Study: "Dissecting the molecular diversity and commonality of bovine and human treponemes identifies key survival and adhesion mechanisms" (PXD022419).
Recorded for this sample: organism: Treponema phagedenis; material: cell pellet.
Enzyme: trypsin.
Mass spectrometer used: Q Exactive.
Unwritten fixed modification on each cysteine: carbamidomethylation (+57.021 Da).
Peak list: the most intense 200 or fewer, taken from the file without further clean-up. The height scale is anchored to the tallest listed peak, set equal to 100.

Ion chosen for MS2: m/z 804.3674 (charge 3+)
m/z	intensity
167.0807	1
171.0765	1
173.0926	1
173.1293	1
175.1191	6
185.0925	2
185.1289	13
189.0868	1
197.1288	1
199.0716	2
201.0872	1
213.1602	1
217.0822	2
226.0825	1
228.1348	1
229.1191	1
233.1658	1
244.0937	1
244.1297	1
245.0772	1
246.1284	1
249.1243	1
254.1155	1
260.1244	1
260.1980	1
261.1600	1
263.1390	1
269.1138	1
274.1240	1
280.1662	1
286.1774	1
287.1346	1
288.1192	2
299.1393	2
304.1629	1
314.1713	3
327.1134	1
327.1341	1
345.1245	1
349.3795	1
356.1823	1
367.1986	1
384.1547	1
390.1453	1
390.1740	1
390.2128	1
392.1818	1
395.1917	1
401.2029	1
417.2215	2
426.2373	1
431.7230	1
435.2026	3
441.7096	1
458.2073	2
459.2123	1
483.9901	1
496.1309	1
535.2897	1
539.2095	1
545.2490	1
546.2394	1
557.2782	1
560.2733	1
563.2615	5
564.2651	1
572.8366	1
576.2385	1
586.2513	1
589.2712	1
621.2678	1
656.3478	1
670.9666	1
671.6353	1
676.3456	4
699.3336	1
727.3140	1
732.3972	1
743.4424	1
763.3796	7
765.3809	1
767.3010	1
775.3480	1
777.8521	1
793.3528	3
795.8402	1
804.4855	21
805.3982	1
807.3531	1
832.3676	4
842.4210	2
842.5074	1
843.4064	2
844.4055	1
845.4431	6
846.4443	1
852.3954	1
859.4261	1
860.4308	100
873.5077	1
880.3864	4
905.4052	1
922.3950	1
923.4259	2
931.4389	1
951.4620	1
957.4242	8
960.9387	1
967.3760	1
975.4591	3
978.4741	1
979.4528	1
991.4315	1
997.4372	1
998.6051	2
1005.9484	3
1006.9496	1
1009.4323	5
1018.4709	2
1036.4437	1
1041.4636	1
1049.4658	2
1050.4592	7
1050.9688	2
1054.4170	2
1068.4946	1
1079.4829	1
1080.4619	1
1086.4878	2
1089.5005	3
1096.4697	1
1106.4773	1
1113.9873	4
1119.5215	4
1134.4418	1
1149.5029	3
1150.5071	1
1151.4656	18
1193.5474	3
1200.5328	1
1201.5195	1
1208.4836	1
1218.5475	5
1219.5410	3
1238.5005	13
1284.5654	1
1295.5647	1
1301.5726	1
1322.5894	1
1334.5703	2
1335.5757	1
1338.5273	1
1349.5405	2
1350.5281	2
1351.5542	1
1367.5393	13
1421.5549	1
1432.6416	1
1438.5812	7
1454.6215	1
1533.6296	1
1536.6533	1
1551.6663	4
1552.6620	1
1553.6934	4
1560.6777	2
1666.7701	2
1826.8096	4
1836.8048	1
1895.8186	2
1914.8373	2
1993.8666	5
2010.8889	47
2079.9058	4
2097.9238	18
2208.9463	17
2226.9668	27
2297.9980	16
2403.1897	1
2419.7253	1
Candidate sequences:
#1 LAESPSCIVVDENDPSLQMER, carrying a sodium ion in place of a proton (+21.982 Da) at an undetermined site 0.90
Neutral mass: 2410.080 Da
Peaks accounted for: 167.0807 is internal SP-H2O, 173.0926 is internal AE-CO, 175.1191 is y1, 185.0925 is internal SP, 185.1289 is b2, 189.0868 is internal ES-CO, 199.0716 is internal ES-H2O, 201.0872 is internal AE, 213.1602 is internal IV, 217.0822 is internal ES, 226.0825 is internal EN-H2O, 244.0937 is internal EN, 246.1284 is internal CI-CO, 274.1240 is internal CI, 286.1774 is a3, 287.1346 is y2-NH3, 288.1192 is internal AES, 304.1629 is y2, 314.1713 is b3, 327.1134 is internal PSC-H2O, 345.1245 is internal PSC, 401.2029 is b4, 426.2373 is internal PSLQ, 435.2026 is y3, 458.2073 is internal PSCI, 459.2123 is internal PSCI 13C, 496.1309 is internal D(+21.98)END, 545.2490 is y9++, 546.2394 is y4-NH3, 557.2782 is internal PSCIV, 563.2615 is y4, 564.2651 is y4 13C, 656.3478 is internal PSCIVV, 676.3456 is y5, 727.3140 is b7-H2O, 763.3796 is y6, 842.4210 is y7-H2O, 843.4064 is y7-NH3, 844.4055 is y7-NH3 13C, 860.4308 is y7, 957.4242 is y16++, 975.4591 is y8, 997.4372 is y17-NH3++, 1005.9484 is y17++, 1049.4658 is y18++, 1089.5005 is y9, 1113.9873 is y19++, 1149.5029 is y20++, 1193.5474 is b11, 1200.5328 is y10-H2O, 1201.5195 is y10-NH3, 1218.5475 is y10, 1219.5410 is y10 13C, 1322.5894 is b12, 1338.5273 is y11-NH3, 1454.6215 is y12, 1536.6533 is y13-NH3, 1551.6663 is b14, 1552.6620 is b14 13C, 1553.6934 is y13, 1666.7701 is y14, 1826.8096 is y15, 1895.8186 is y16-H2O, 1993.8666 is y17-NH3, 2010.8889 is y17, 2079.9058 is y18-H2O, 2097.9238 is y18, 2208.9463 is y19-H2O, 2226.9668 is y19, 2297.9980 is y20